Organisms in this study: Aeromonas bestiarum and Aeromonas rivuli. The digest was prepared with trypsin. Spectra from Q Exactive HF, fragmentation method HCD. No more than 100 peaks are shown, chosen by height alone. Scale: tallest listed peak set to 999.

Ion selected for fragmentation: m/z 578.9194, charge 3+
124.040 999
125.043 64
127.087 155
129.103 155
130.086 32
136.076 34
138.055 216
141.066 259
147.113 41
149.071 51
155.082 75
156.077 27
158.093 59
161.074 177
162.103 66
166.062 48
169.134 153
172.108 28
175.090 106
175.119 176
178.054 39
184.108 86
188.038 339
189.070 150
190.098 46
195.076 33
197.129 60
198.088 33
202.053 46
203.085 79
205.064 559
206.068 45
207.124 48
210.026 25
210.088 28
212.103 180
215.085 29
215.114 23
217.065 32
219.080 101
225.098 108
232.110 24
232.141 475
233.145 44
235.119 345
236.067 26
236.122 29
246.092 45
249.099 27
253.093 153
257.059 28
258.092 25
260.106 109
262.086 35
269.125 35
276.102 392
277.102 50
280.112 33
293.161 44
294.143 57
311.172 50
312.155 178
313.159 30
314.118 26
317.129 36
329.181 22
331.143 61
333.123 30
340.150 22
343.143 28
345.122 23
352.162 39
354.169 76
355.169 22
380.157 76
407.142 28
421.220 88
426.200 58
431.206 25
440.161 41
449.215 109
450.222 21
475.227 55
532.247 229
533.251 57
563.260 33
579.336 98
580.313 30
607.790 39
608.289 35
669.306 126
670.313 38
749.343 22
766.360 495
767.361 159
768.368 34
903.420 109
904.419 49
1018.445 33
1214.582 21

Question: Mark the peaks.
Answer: y1 +R at 175.119, y2 +G at 232.141, y5 +GGE at 475.227, y6 +G at 532.247, y7 +H at 669.306, y8 +P at 766.360, y9 +H at 903.420, y10 +D at 1018.445, y12 2+ +PV at 607.790, b2 +GM(ox) at 205.064, b3 +A at 276.102, b4 +M at 407.142, y1-NH3 at 158.093, y2-NH3 at 215.114, b2-CH4SO at 141.066, b3-CH4SO at 212.103, b3-H2O at 258.092, b4-CH4SO at 343.143, internal NPV at 311.172, internal PVD at 312.155, internal AMN at 317.129, internal VDH at 352.162, internal NPVD at 426.200, internal PVDH at 449.215, b2 13C at 206.068, y2 13C at 233.145, internal PVD 13C at 313.159, internal PVDH 13C at 450.222, y6 13C at 533.251, y12 2+ 13C at 608.289, y7 13C at 670.313, y8 13C at 767.361, y8 13C2 at 768.368, y9 13C at 904.419

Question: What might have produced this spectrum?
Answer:
1. GM(ox)AMNPVDHPHGGGEGR - 90%
2. GMAM(ox)NPVDHPHGGGEGR - 10%
Same sequence; the site is what is uncertain.

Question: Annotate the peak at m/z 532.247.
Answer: m/z 532.247 = y6; the last 6 residues (GGGEGR), charge 1+.

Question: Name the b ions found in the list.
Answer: b2, b3 and b4.